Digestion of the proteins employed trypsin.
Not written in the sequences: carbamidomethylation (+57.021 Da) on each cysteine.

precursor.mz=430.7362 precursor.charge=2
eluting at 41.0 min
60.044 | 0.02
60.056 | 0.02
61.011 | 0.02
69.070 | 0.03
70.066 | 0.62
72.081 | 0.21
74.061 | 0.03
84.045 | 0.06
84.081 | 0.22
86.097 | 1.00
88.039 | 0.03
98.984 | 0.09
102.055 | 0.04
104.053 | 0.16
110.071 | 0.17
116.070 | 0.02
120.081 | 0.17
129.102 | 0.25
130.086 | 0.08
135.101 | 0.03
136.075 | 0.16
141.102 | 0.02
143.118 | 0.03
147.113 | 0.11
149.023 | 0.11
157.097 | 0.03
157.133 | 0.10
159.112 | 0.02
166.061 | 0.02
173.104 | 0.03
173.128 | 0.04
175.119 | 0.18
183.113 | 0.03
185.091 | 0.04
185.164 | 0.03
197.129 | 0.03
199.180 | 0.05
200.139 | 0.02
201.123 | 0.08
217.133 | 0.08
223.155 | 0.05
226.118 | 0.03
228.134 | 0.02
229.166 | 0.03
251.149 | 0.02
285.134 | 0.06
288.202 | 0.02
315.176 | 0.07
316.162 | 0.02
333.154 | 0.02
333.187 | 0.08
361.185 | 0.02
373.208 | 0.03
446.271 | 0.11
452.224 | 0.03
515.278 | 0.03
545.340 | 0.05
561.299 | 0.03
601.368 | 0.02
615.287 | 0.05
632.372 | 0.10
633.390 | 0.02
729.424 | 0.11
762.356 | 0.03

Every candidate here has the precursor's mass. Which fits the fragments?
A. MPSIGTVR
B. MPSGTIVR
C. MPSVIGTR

Choice C (MPSVIGTR). The b and y ions that match come to 4 for A, 4 for B and 6 for C.

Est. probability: 99%
Explained peaks: 60.044 -> imm(S) | 70.066 -> imm(P) | 72.081 -> imm(V) | 74.061 -> imm(T) | 86.097 -> imm(L/I) | 104.053 -> imm(M) | 157.097 -> int(PS-CO) | 175.119 -> y1 | 185.091 -> int(PS) | 315.176 -> y3-H2O | 316.162 -> y3-NH3 | 333.187 -> y3 | 446.271 -> y4 | 545.340 -> y5 | 632.372 -> y6 | 729.424 -> y7